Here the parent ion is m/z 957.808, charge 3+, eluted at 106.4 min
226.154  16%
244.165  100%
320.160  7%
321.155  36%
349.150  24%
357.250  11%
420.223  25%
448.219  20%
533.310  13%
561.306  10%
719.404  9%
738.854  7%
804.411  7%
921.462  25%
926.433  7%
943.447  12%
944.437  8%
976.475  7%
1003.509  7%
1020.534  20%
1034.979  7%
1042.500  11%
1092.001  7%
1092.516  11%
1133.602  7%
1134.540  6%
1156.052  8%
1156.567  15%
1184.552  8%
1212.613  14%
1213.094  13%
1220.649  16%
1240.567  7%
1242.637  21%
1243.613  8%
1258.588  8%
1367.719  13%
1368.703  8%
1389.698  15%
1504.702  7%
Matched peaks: y2 +PK at 244.165, y3 +L at 357.250, y6 +NTF at 719.404, y8 +SD at 921.462, y9 +V at 1020.534, y10 +L at 1133.602, y11 +S at 1220.649, y12 +F at 1367.719, y19^2 at 1092.001, y20^2 +K at 1156.052, y21^2 +L at 1212.613, b4 at 349.150, b5 +V at 448.219, b6 +L at 561.306, b14 at 1504.702, b17^2 +FSL at 926.433, b22^2 at 1184.552, y2-H2O at 226.154, y9-NH3 at 1003.509, a4 at 321.155, a5 at 420.223, a6 at 533.310, int GYV at 320.160
Candidates, best first:
#1 GAGYVLKDQATNTYFSLVSDNTFLPK with a sodium ion in place of a proton (+21.982 Da); the site is not settled, probability 90%
Source protein: Glucosyltransferase-SI (gtfC, P13470) | Location: 1057-1082 | Measured neutral mass: 2870.402 Da

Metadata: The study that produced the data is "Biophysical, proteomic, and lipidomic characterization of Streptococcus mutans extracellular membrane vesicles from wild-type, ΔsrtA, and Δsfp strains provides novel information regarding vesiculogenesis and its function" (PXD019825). Species of origin: Streptococcus mutans serotype C. Conditions of this sample: material: cytoplasmic membrane; medium: Terleckyj defined medium; genotype: srtA deletion. The digesting enzyme was trypsin. Instrument: Q Exactive HF.